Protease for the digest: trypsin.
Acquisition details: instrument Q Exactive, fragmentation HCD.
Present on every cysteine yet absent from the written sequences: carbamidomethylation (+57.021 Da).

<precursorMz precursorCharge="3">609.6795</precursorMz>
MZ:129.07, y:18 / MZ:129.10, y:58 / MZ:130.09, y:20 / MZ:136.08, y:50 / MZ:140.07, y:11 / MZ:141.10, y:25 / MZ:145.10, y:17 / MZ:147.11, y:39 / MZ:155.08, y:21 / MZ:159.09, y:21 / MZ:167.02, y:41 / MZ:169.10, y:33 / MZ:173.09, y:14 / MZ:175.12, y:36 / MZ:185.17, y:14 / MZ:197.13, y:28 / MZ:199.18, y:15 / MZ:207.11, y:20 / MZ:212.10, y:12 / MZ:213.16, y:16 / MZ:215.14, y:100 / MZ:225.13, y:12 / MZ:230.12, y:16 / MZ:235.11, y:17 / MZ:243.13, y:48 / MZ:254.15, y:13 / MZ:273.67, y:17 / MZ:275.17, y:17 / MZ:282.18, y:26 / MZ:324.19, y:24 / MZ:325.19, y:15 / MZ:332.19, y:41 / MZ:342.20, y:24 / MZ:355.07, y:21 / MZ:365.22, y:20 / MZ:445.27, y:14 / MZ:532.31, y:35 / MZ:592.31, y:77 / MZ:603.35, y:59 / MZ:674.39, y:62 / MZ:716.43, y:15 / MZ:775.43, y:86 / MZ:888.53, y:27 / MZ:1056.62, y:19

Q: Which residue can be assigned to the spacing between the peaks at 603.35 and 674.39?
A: With a residue mass of 71.04, alanine (A) matches the gap of 71.04.

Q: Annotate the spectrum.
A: y1-H2O+ = 129.10, y1-NH3+ = 130.09, internal-PA-CO = 141.10, internal-TA-CO = 145.10, y1+ = 147.11, internal-TA-H2O = 155.08, internal-PA = 169.10, internal-TA = 173.09, internal-IV-CO = 185.17, internal-IV = 213.16, a2+ = 215.14, b2-H2O+ = 225.13, internal-TQ = 230.12, b2+ = 243.13, y2+ = 275.17, internal-PAI = 282.18, b3-H2O+ = 324.19, y3+ = 332.19, b3+ = 342.20, y4+ = 445.27, y5+ = 532.31, y6+ = 603.35, y7+ = 674.39, y8+ = 775.43, y9+ = 888.53, y11+ = 1056.62

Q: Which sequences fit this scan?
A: EIVLTQSPAITAASLGQK
Reliability: 99%

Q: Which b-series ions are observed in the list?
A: b2 and b3.

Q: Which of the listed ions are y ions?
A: y1, y2, y3, y4, y5, y6, y7, y8, y9 and y11.